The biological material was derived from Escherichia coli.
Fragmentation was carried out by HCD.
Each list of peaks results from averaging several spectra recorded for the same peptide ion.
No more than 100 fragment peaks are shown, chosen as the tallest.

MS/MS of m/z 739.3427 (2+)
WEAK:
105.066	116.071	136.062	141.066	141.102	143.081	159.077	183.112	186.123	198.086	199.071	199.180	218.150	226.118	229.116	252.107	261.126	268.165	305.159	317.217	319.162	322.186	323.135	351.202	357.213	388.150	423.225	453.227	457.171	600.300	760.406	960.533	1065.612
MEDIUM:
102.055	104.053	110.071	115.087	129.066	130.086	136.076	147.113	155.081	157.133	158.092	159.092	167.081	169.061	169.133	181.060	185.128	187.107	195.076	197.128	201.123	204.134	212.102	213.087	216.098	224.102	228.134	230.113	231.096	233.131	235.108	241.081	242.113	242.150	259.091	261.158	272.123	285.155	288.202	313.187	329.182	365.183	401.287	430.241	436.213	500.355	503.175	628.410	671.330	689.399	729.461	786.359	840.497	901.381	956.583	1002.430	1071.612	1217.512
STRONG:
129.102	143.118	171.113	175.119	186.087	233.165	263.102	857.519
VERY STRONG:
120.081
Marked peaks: 104.05 -> imm M; 120.08 -> imm F; 158.09 -> y1-NH3; 175.12 -> y1; 233.17 -> a2; 261.16 -> b2; 305.16 -> y2-NH3; 322.19 -> y2; 453.23 -> y3; 600.30 -> y4; 671.33 -> y5; 786.36 -> y6; 901.38 -> y7; 1002.43 -> y8; 1217.51 -> y10
Putative peptide: LFSQTDDAFMFR (confidence 99%)
Modified residues: none; Molecular formula: C67H96N16O20S; Calculated mass: 1476.6708 Da; Bonds covered: 9 of 11; From protein: RecBCD enzyme subunit RecB (recB, P08394); Protein positions: 460-471; Taxon: Escherichia coli; Order taken from the database: L1-F2, S3-Q4